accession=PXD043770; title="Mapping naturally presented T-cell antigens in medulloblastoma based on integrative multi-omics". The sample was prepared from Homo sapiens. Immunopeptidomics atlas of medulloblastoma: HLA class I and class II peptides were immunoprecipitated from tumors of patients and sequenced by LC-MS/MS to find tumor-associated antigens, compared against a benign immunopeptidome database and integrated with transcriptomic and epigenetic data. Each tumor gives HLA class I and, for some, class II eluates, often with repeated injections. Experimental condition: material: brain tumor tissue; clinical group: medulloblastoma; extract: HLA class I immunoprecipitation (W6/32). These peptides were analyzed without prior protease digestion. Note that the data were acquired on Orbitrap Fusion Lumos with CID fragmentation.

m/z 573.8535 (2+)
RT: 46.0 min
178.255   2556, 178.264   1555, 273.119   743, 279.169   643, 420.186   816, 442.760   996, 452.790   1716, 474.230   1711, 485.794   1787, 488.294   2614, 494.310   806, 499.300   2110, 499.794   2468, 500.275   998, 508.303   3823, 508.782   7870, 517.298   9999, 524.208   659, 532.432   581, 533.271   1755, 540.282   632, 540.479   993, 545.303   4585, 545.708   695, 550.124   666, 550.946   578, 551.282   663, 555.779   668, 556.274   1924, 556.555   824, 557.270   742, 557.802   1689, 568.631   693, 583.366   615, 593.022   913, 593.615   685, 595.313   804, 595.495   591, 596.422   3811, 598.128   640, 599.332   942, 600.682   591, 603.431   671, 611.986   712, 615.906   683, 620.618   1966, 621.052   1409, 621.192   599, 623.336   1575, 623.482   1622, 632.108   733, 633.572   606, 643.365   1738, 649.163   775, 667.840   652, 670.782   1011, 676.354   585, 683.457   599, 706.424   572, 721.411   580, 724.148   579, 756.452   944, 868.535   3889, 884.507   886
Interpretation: RVKVISGQFL
P(correct): 90%
PTMs: none; Elemental formula: C53H91N15O13; Calculated mass: 1145.6921 Da; Matched intensity: 23%; Species: Homo sapiens; Precursor neutral mass: 1145.692 Da
Peaks accounted for: int SGQ = 273.119; y2 = 279.169; int SGQF = 420.186; b9-H2O++ = 499.300; b9-NH3++ = 499.794; b9++ = 508.303; y5-H2O = 533.271; y5 = 551.282; b5 = 596.422; b6 = 683.457; b8 = 868.535